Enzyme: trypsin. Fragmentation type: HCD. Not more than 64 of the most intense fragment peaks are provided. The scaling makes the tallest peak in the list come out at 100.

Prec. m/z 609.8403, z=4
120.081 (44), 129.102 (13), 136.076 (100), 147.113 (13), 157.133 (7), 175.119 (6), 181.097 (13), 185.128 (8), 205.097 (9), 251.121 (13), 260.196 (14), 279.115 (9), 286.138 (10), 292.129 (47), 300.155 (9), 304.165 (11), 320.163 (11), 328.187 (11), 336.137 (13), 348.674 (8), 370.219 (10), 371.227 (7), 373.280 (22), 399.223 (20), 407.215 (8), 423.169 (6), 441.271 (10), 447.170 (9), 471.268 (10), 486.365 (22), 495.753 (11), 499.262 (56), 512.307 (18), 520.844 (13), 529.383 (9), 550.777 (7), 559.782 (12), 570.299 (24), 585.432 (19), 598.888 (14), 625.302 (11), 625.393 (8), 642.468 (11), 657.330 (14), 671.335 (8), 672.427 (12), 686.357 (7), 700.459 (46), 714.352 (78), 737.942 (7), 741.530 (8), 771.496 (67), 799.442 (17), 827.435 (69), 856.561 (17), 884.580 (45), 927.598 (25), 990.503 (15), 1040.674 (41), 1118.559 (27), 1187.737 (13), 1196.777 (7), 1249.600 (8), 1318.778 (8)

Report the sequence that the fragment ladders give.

The uncharged mass of the precursor at m/z 609.8403 (4+) is 2435.332 Da.

The y series is read from the C-terminus and starts from water plus a proton (19.018):
y1 147.113: +128.095 = K
y2 260.196: +113.083 = L/I
y3 373.280: +113.084 = L/I
y4 486.365: +113.085 = L/I
y5 585.432: +99.067 = V
y6 700.459: +115.027 = D
y7 771.496: +71.037 = A
y8 884.580: +113.084 = L/I
y(n) 1040.674: +156.094 = a gap consistent with R, or G + V
y(n) 1187.737: +147.063 = F
y(n) 1318.778: +131.041 = M
Last y -> MH+ (whole peptide): 1117.56 = a stretch that the mass alone does not identify

b series | from N-terminus | start H+ (1.007):
b(n) 370.219: +369.212 = a stretch that the mass alone does not identify
b(n) 499.262: +129.043 = E
b(n) 570.299: +71.037 = A
b(n) 657.330: +87.031 = S
b(n) 714.352: +57.022 = G
b(n) 827.435: +113.083 = L/I
b(n) 990.503: +163.068 = Y
b(n) 1118.559: +128.056 = Q
b(n) 1249.600: +131.041 = M

These steps get as far as <369.212>EASGLYQMF<156.094>LADVLLLK, leaving the gaps open. Leu and Ile weigh the same, so both are written L.

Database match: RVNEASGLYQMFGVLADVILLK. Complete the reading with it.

369.212 = RVN (calculated 369.212)
156.094 = GV (calculated 156.090)
The whole peptide comes to 2435.325 Da, against 2435.332 measured.

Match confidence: 0.99
Peak identities: {"136.076": "Imm-Y", "714.352": "b7", "827.435": "b8", "771.496": "y7", "499.262": "b4", "292.129": "internal YQ", "700.459": "y6", "884.580": "y8", "120.081": "b2-NH3++", "1040.674": "y10", "1118.559": "b10", "570.299": "b5", "486.365": "y4", "373.280": "y3", "399.223": "internal VLAD", "585.432": "y5", "799.442": "a8", "990.503": "b9", "260.196": "y2", "657.330": "b6", "147.113": "y1", "129.102": "y1-H2O", "1187.737": "y11", "251.121": "internal MF-CO", "520.844": "y10++", "336.137": "internal MFG", "559.782": "b10++", "320.163": "b6-H2O++", "328.187": "internal DVI", "304.165": "internal FGV", "625.302": "b11++", "495.753": "b9++", "471.268": "a4", "286.138": "internal ADV", "441.271": "internal DVIL", "370.219": "b3", "279.115": "internal MF", "300.155": "internal LAD", "205.097": "internal FG", "185.128": "internal LA", "1249.600": "b11", "348.674": "b7-H2O++", "1318.778": "y12", "157.133": "internal LA-CO", "550.777": "b10-H2O++", "686.357": "a7", "423.169": "internal YQM"}